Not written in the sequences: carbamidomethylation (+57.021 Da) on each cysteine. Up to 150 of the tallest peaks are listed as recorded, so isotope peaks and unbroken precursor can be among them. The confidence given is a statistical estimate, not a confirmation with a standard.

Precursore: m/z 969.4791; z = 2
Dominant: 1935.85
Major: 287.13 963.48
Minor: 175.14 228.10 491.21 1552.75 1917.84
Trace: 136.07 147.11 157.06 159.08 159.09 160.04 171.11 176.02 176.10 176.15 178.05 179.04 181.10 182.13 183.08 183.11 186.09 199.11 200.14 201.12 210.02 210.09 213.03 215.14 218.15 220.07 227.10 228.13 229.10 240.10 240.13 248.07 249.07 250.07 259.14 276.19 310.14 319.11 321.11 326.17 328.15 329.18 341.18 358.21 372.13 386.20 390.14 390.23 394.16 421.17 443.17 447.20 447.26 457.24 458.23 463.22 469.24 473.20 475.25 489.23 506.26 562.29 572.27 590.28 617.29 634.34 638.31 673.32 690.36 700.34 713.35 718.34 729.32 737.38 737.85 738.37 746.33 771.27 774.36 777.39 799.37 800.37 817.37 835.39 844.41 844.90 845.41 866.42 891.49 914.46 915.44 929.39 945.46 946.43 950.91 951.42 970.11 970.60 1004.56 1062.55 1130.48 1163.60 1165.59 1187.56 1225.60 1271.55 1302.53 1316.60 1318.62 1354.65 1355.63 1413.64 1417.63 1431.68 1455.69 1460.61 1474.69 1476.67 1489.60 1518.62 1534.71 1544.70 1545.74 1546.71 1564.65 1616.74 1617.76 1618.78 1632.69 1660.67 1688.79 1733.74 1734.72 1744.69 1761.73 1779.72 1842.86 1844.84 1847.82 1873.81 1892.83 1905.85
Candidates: {"TGQVPTEYVPEVYQEAK": 0.99}
Modifications: none
Molecular formula: C87H132N20O30
Precursor mass error: +0.9 ppm
Explained intensity: 20%
Cleavages seen: 14 of 16
Protein's organism: Mus musculus
Measured neutral mass: 1936.944 Da
Explained peaks: 136.07 Y immonium, 147.11 y1, 159.08 b2, 200.14 y2-H2O, 201.12 y2-NH3, 218.15 y2, 259.14 a3, 287.13 b3, 329.18 y3-H2O, 358.21 a4, 386.20 b4, 457.24 y4-H2O, 458.23 y4-NH3, 475.25 y4, 638.31 y5, 713.35 b7, 737.38 y6, 866.42 y7, 945.46 y8-H2O, 963.48 y8, 1062.55 y9, 1225.60 y10, 1354.65 y11, 1455.69 y12, 1534.71 y13-H2O, 1552.75 y13

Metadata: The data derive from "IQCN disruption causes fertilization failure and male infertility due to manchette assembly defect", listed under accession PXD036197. Source organism: Mus musculus. Sample details: strain: C57BL/6J; material: testis; time: 8 weeks of age; extract: calmodulin immunoprecipitation eluate. The protease used was trypsin. Note that the instrument was Q Exactive HF. Fragment m/z values are singly charged equivalents where a charge could be assigned, and as recorded otherwise.